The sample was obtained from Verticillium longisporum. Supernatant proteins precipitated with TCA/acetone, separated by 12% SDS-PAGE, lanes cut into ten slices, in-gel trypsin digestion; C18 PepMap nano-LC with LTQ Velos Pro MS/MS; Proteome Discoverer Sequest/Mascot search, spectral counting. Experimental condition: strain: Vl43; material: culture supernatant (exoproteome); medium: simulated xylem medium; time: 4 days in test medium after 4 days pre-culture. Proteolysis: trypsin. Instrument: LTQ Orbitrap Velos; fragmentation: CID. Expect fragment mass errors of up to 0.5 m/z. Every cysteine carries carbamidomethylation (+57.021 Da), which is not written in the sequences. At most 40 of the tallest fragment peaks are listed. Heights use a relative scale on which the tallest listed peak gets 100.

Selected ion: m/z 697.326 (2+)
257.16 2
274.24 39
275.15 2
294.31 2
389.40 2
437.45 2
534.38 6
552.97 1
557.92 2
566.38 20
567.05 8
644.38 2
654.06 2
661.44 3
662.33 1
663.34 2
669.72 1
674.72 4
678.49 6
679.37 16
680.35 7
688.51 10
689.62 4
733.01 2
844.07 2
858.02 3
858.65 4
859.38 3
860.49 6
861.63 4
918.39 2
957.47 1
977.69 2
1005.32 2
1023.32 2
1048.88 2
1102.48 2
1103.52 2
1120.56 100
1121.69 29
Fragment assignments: y2 274.24 | b4 534.38 | y10^2+ 566.38 | y6 661.44 | p-H2O^2+ 688.51 | y8 860.49 | b10-H2O 1102.48 | b10-NH3 1103.52 | b10 1120.56 | b10 13C 1121.69
Interpretation: FDRDQAANSDVR
ID confidence: high, 99%
Matched intensity: 70%
Bond coverage: 4 of 11
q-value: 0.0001